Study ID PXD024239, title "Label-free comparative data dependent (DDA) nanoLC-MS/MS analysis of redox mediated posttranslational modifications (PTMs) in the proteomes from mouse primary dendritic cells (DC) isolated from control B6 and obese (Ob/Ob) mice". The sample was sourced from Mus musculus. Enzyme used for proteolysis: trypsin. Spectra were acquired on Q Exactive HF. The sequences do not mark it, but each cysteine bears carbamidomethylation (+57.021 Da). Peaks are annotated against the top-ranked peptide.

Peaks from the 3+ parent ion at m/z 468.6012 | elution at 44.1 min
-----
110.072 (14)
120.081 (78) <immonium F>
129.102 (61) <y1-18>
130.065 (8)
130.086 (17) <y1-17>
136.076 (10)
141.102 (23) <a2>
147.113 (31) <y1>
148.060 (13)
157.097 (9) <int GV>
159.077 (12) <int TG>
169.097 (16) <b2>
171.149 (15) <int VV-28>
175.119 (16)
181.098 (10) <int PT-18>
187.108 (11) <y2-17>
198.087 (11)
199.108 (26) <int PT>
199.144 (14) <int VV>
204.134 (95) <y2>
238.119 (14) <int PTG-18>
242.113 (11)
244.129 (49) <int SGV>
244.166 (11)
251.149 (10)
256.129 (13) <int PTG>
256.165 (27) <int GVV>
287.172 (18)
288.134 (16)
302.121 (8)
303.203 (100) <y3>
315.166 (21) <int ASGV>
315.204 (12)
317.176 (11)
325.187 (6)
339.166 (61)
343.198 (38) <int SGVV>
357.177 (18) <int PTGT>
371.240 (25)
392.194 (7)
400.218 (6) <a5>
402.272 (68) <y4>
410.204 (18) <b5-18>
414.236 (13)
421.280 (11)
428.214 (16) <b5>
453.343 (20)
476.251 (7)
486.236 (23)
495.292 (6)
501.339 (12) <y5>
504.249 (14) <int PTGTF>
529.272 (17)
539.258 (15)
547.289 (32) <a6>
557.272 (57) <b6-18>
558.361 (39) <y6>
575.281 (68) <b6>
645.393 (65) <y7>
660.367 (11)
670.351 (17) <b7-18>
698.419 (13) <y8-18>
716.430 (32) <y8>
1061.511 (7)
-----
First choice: APTGTFIASGVVVGK
Est. probability: 0.99
Modifications: none
Formula: C64H106N16O19
Precursor error: -0.2 ppm
Share of listed intensity explained: 74%
Backbone bonds with an ion: 11 of 14
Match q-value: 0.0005
Precursor neutral mass: 1402.782 Da
Specificity: one end was not made by the enzyme